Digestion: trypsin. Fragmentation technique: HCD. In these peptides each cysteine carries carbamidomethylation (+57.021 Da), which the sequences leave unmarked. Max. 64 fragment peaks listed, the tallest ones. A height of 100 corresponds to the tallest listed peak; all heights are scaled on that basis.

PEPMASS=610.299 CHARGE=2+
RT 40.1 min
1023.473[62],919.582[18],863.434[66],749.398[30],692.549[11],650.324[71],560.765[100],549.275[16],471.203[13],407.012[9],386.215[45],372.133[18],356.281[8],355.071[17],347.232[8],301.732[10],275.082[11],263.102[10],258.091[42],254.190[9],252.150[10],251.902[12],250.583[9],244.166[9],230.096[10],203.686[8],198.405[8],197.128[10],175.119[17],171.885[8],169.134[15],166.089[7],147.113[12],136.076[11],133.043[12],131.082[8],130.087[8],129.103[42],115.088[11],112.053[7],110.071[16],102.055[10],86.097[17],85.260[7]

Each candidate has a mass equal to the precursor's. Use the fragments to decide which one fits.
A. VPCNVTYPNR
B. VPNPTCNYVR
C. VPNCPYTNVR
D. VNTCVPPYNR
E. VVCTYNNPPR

The peptide is VPCNVTYPNR (A). Per candidate, the matched b and y ions number 10 for A, 4 for B, 6 for C, 3 for D and 2 for E.

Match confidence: 99%
Peak labels: y1 175.119, y3 386.215, y4 549.275, y5 650.324, y6 749.398, y7 863.434, y8 1023.473, y9(2+) 560.765, b2 197.128, b4 471.203, a2 169.134, int PC-28 230.096, int PC 258.091, int CN 275.082, int PCN 372.133, immonium C(cam) 133.043, immonium Y 136.076